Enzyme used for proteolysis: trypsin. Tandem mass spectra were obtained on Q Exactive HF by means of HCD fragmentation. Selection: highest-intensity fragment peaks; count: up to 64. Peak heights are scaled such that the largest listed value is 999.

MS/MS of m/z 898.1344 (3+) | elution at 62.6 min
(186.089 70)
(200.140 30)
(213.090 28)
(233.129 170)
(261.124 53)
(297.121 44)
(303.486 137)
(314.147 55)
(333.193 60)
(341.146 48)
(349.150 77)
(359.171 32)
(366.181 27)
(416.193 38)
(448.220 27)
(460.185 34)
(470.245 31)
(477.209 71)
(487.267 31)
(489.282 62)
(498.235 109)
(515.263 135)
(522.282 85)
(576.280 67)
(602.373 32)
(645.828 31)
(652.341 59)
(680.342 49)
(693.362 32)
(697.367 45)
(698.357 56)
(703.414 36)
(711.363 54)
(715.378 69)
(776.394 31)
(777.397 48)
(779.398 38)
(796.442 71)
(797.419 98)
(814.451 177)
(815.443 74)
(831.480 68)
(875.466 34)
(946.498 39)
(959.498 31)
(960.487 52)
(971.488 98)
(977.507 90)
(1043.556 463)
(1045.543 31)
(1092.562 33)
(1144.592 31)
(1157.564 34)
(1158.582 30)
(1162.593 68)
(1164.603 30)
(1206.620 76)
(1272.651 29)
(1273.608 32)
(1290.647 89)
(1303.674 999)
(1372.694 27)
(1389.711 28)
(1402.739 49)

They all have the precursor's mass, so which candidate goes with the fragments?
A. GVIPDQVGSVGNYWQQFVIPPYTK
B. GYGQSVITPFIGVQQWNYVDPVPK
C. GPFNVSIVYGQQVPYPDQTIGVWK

C

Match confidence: secure
Explained peaks:
ion	m/z
y2 +WK	333.193
y4 +GV	489.282
y5 +I	602.373
y6 +T	703.414
y7 +Q	831.480
y8 +D	946.498
y9 +P	1043.556
y9(2+)	522.282
y10 +Y	1206.620
y11 +P	1303.674
y11(2+)	652.341
y12 +V	1402.739
b4	416.193
b5 +V	515.263
b7 +SI	715.378
b8 +V	814.451
b9 +Y	977.507
b11 +GQ	1162.593
b12 +Q	1290.647
b13 +V	1389.711
y12-NH3(2+)	693.362
b5-NH3	498.235
b7-H2O	697.367
b7-NH3	698.357
b8-H2O	796.442
b8-NH3	797.419
b9-H2O	959.498
b9-NH3	960.487
b11-H2O	1144.592
b12-H2O	1272.651
b12-NH3	1273.608
b13-NH3	1372.694
a5	487.267
int(GQ)	186.089
int(PD)	213.090
int(PY-CO)	233.129
int(PY)	261.124
int(GQQ)	314.147
int(PDQ)	341.146
int(YGQ)	349.150
int(PFN)	359.171
int(FNVS)	448.220
int(YGQQ)	477.209